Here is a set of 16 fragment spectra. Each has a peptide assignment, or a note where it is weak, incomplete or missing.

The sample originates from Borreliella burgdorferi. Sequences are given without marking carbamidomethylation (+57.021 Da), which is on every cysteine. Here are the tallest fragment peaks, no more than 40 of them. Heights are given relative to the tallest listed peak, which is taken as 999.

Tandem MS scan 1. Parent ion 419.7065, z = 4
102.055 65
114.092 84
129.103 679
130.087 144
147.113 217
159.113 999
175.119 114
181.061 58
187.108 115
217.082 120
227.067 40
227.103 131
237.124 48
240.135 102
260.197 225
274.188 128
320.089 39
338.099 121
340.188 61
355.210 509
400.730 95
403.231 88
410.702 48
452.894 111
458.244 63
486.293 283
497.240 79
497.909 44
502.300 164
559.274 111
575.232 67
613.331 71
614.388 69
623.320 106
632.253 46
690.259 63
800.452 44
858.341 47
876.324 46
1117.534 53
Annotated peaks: y1 +K 147.11; y2 +I 260.20; y4 +PE 486.29; y5 +K 614.39; y7 +GE 800.45; y7²⁺ 400.73; y8²⁺ +N[+0.9840] 458.24; y10 +SD 1117.53; y11²⁺ +K 623.32; y13³⁺ +DE 497.24; b2 +SV 187.11; b5 +DEK 559.27; y1-H2O 129.10; y1-NH3 130.09; a2 159.11; internal PE 227.10; internal PEI 340.19; Imm-E 102.06
Peptide: SVDEKSDN[+0.9840]GEKPEIK
Posterior probability: 0.99
PTMs: deamidation on N8 | Chemical formula: C69H114N18O30 | Calculated monoisotopic mass: 1674.7948 Da | Residues the ladder does not order: S1-V2, D3-E4, S6-D7, G9-E10, P12-E13

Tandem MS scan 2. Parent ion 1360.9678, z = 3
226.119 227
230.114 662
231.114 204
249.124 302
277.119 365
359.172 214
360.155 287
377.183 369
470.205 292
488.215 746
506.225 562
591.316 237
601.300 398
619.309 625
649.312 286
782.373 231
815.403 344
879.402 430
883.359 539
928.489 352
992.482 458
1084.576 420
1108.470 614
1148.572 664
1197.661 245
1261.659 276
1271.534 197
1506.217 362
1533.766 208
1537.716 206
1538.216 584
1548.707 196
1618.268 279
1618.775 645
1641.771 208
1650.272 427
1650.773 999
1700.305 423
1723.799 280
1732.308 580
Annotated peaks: none
Peptide: no confident match

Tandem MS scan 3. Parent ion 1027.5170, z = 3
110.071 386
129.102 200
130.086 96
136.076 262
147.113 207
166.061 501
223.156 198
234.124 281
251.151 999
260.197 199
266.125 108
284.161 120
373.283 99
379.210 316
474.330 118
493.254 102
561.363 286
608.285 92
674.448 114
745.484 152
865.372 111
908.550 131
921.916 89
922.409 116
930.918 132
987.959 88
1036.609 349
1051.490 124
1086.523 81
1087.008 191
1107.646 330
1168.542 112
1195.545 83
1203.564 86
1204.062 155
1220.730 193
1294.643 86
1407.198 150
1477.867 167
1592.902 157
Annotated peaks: y1 +K 147.11; y2 +I 260.20; y3 +L 373.28; y4 +T 474.33; y5 +S 561.36; y6 +I 674.45; y7 +A 745.48; y8 +Y 908.55; y10 +GA 1036.61; y11 +A 1107.65; y12 +L 1220.73; y15 +GSL 1477.87; y16 +N[+0.9840] 1592.90; y25²⁺ 1294.64; b2 +IH 251.15; b3 +Q 379.21; b4 +N 493.25; b5 +N[+0.9840] 608.29; b17²⁺ 930.92; b20²⁺ +LAG 1051.49; b21²⁺ +A 1087.01; b22²⁺ +Y 1168.54; b23²⁺ +A 1204.06; y1-H2O 129.10; y1-NH3 130.09; y27-NH3²⁺ 1407.20; b16-H2O²⁺ 865.37; b17-H2O²⁺ 921.92; b17-NH3²⁺ 922.41; b23-NH3²⁺ 1195.55; a2 223.16; internal HQ 266.13; Imm-H 110.07; Imm-Y 136.08
Peptide: IHQNN[+0.9840]GLDTENNHN[+0.9840]GSLLAGAYAISTLIK
Posterior probability: 0.85
Alternatives: none of these (0.15)
PTMs: deamidation on N5 and deamidation on N14 | Chemical formula: C132H210N38O47 | Calculated monoisotopic mass: 3079.5211 Da | Residues the ladder does not order: I1-H2, G6-H13, G15-L17

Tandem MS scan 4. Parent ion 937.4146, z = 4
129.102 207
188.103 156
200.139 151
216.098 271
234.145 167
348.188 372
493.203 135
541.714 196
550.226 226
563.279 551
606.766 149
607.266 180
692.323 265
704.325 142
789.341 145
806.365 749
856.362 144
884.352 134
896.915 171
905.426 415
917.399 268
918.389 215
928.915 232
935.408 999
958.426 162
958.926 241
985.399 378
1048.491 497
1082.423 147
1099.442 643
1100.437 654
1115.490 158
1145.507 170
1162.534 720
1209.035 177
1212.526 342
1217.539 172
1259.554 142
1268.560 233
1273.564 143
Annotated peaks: none
Peptide: no peptide assigned

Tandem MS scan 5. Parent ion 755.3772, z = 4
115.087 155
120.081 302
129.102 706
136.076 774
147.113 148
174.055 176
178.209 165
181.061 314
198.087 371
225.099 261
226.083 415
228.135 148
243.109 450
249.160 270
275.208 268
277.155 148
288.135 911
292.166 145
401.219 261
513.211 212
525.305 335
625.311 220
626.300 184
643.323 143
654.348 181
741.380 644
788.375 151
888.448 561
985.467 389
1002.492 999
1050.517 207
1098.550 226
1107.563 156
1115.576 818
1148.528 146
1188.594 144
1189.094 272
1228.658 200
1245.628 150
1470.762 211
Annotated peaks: none
Peptide: no peptide assigned

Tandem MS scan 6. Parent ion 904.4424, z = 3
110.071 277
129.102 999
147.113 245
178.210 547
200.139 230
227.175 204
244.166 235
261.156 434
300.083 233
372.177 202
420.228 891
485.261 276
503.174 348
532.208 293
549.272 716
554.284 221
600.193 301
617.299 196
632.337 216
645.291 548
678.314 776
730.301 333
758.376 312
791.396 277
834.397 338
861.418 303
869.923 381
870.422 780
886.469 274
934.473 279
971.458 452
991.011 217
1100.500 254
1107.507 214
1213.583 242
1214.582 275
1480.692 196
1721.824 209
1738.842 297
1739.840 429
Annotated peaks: none
Peptide: no confident match

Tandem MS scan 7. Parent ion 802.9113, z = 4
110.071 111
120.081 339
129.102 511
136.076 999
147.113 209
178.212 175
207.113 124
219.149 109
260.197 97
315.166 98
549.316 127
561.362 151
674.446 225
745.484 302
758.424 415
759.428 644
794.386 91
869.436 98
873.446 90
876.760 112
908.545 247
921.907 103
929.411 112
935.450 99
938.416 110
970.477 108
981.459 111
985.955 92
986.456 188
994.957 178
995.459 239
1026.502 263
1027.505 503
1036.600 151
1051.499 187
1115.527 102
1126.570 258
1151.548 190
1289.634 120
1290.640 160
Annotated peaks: none
Peptide: no confident match

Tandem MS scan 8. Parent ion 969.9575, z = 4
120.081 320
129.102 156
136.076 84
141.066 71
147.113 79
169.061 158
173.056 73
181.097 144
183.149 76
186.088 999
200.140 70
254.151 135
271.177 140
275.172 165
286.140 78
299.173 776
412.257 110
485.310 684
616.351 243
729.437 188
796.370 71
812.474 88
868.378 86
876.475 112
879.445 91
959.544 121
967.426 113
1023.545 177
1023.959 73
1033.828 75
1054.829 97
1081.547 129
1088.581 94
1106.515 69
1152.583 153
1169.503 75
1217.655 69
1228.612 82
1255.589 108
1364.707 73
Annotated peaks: none
Peptide: no peptide assigned

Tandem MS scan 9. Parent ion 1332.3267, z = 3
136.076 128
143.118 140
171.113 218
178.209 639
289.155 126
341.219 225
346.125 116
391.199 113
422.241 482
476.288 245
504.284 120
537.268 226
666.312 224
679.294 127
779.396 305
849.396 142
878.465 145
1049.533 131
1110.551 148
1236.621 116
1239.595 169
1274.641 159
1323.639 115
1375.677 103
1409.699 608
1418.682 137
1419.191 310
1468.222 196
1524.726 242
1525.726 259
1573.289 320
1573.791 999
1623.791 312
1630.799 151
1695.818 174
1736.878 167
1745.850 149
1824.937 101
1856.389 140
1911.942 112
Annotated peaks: y4 422.24; y5 +N[+0.9840] 537.27; y6 +E 666.31; y7 +L 779.40; y8 +V 878.47; y10 +TM 1110.55; y11 +E 1239.60; y13 +GL 1409.70; y14 +D 1524.73; y15 +V 1623.79; y16 +I 1736.88; y24²⁺ 1274.64; y26²⁺ +SD 1375.68; y27²⁺ +S 1419.19; y30²⁺ +PIV 1573.79; y32²⁺ +ED 1695.82; y35²⁺ +GYT 1856.39; b2 +GI 171.11; b4 +LG 341.22; b5 +Y 504.28; b8 +TED 849.40; y25-NH3²⁺ 1323.64; a2 143.12; a5 476.29; internal TED 346.13; Imm-Y 136.08; y14 13C 1525.73
Peptide: GILGYTEDPIVSSDIKGN[+0.9840]SHSSIVDGLETMVLEN[+0.9840]GFAK
Posterior probability: 0.60
Alternatives: GILGYTEDPIVSSDIKGNSHSSIVDGLETMVLEN[+0.9840]GFAK selected as M+1 (0.40)

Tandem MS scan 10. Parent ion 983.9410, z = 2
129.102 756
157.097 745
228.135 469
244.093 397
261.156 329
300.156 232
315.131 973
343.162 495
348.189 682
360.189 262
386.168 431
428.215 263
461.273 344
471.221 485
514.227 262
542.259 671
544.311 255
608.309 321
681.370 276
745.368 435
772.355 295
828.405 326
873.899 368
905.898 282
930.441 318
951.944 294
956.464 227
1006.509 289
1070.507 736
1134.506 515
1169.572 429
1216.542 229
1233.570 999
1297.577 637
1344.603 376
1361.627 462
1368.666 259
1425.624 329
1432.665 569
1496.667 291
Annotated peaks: y2 +NK 261.16; y3 +S 348.19; y4 +L 461.27; y5 +M[+15.9949] 608.31; y6 +H 745.37; y9 +NQM[+15.9949] 1134.51; y10 +Y 1297.58; y11 +Q 1425.62; y12 +A 1496.67; y1-H2O 129.10; y5-CH4SO 544.31; y6-CH4SO 681.37; y7-CH4SO 828.41; y8-CH4SO 956.46; y9-CH4SO 1070.51; y10-CH4SO 1233.57; y11-CH4SO 1361.63; y12-CH4SO 1432.67; p-CH4SO²⁺ 951.94
Peptide: [+42.0106]-IADQ[+0.9840]AQYNQM[+15.9949]HM[+15.9949]LSNK
Posterior probability: 0.65
Alternatives: [+42.0106]-IADQAQYNQM[+15.9949]HM[+15.9949]LSNK selected as M+1 (0.25)

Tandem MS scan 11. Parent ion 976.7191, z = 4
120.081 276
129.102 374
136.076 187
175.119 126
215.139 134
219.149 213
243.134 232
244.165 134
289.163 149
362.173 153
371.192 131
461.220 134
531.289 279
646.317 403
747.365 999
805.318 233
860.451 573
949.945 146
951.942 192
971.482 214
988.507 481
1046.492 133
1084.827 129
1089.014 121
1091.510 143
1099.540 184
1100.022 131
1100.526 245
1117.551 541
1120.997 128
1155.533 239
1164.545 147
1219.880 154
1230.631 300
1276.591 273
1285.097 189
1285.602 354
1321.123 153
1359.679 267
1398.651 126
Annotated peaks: none
Peptide: none found

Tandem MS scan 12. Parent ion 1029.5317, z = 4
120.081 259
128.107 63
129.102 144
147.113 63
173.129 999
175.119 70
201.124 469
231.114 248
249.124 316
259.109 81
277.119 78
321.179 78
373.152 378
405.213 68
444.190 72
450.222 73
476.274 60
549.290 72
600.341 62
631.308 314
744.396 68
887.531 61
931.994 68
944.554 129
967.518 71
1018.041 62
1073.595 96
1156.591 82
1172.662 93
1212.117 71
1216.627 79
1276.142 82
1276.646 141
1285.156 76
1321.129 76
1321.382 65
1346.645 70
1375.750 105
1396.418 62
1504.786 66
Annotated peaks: none
Peptide: unknown

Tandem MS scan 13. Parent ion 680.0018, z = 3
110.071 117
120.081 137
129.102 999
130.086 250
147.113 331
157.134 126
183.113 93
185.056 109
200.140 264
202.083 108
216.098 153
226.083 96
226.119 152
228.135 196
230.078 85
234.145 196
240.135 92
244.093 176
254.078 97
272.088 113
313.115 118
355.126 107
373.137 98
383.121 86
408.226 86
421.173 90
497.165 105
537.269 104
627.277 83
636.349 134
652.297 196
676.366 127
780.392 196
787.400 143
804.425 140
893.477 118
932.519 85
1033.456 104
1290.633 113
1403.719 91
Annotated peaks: none
Peptide: no confident match

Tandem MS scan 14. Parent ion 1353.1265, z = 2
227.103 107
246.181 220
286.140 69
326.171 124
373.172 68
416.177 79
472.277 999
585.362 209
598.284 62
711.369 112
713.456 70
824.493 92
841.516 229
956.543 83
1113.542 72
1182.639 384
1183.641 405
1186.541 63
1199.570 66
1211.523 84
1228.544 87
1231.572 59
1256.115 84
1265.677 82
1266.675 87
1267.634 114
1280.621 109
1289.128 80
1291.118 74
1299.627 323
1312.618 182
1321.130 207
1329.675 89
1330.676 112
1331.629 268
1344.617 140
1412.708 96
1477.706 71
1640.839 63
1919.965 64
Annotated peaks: none
Peptide: unassigned

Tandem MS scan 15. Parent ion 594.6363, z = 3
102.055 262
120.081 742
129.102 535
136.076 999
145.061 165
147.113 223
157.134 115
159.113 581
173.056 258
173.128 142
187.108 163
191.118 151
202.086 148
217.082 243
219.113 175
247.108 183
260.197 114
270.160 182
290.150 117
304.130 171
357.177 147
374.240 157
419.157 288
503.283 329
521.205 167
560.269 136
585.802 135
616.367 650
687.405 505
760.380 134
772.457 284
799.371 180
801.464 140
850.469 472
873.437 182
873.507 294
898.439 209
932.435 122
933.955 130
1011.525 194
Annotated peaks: y1 +K 147.11; y2 +L 260.20; y3 +N 374.24; y4 +E 503.28; y5 +I 616.37; y6 +A 687.41; y7 +Y 850.47; y1-H2O 129.10; internal IEN 357.18; Imm-E 102.06; Imm-Y 136.08
Peptide: [+42.0106]-ESIKNSTEYAIENLK selected as M+1
Posterior probability: 0.85
Alternatives: [+42.0106]-ESIKN[+0.9840]STEYAIENLK (0.15)
PTMs: acetylation on the N-terminus | Chemical formula: C77H125N19O29 | Calculated monoisotopic mass: 1779.8891 Da | Residues the ladder does not order: E1-E8

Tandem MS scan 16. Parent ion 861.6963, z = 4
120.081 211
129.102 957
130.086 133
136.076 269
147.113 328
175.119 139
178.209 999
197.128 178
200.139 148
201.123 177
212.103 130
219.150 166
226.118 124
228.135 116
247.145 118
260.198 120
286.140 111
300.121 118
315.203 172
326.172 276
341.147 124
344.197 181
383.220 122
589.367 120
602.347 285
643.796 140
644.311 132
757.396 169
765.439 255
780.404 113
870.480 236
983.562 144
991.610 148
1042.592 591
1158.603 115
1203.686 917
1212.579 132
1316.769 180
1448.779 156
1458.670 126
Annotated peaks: none
Peptide: unknown